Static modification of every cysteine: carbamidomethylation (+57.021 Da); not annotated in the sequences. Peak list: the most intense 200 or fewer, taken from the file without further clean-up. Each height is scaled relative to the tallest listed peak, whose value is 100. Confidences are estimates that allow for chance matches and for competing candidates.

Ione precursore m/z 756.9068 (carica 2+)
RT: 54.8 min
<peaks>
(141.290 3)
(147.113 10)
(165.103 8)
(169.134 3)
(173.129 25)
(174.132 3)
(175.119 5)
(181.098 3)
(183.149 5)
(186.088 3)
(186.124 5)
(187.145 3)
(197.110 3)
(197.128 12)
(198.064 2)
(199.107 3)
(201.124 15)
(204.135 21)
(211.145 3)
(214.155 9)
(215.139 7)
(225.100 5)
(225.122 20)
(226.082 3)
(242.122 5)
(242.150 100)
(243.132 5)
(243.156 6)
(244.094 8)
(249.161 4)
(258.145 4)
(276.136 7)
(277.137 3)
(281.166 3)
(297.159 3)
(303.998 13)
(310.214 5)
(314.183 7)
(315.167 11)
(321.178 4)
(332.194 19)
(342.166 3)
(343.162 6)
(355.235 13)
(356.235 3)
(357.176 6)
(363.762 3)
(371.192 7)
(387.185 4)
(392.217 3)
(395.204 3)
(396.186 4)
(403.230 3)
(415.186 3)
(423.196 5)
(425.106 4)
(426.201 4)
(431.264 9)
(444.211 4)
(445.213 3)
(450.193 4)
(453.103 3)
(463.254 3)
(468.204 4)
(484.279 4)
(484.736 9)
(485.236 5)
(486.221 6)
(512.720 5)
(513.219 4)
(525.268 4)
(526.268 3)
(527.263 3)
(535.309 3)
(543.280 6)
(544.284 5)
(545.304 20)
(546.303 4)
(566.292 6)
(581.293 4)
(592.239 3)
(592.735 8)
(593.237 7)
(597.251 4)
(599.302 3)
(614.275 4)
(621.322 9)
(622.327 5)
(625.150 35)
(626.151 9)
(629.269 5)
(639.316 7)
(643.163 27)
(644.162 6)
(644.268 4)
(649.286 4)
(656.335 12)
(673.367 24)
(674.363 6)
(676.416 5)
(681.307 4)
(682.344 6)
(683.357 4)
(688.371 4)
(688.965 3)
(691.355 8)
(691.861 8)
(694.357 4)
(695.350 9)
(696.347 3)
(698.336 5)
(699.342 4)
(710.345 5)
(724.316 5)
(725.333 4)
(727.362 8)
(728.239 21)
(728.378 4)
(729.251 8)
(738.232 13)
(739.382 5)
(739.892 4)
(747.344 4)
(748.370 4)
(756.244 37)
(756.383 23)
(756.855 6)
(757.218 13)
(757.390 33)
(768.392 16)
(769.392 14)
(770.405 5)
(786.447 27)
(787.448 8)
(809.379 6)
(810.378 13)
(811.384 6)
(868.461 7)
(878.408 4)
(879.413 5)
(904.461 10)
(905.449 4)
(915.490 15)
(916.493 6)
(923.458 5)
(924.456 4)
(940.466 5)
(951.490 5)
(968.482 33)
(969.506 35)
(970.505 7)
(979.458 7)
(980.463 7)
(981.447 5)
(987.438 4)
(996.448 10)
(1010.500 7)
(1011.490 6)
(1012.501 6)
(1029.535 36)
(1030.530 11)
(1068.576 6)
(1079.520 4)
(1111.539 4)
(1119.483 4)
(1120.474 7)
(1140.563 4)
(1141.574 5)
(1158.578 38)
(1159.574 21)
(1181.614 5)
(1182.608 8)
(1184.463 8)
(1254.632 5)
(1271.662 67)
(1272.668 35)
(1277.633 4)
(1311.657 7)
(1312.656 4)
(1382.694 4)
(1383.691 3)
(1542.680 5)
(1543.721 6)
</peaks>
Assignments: y1 +K = 147.113 | y2 +G = 204.135 | y3 +Q = 332.194 | y4 +V = 431.264 | y5 +N = 545.304 | y6 +Q = 673.367 | y7 +I = 786.447 | y8 +E = 915.490 | y9 +N = 1029.535 | y10 +E = 1158.578 | y11 +I = 1271.662 | b2 +IQ = 242.150 | b3 +I = 355.235 | b4 +E = 484.279 | b6 +NE = 727.362 | b10 = 1181.614 | y2-H2O = 186.124 | y3-H2O = 314.183 | y3-NH3 = 315.167 | y6-NH3 = 656.335 | y9-NH3 = 1012.501 | y10-H2O = 1140.563 | y11-NH3 = 1254.632 | y12-NH3 = 1382.694 | y12-H2O++ = 691.355 | b2-NH3 = 225.122 | b5-NH3 = 581.293 | b6-NH3 = 710.345 | b8-NH3 = 951.490 | a2 = 214.155 | int(QG) = 186.088 | int(EN-H2O) = 226.082 | int(EN) = 244.094 | int(IEN) = 357.176 | int(QIE) = 371.192 | int(QIEN) = 485.236 | int(IENE) = 486.221 | b2 isotope = 243.156 | b3 isotope = 356.235 | y5 isotope = 546.303 | y12-H2O++ isotope = 691.861 | y7 isotope = 787.448 | y8 isotope = 916.493 | y9 isotope = 1030.530 | y10-H2O isotope = 1141.574 | y10 isotope = 1159.574 | y11 isotope = 1272.668 | y12-NH3 isotope = 1383.691
Best hit: IQIENEIQNVQGK 0.99
Mods: none | Molecular formula: C64H109N19O23 | Precursor error: +3.1 ppm | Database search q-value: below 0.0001 | Observed mass: 1511.799 Da | Order not shown by the fragments: I1-Q2

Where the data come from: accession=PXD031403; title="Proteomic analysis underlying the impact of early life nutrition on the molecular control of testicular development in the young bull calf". Derived from Bos taurus. Experimental condition: material: testes parenchyma. Proteolysis: trypsin. The spectra come from Q Exactive, and fragmentation was by HCD.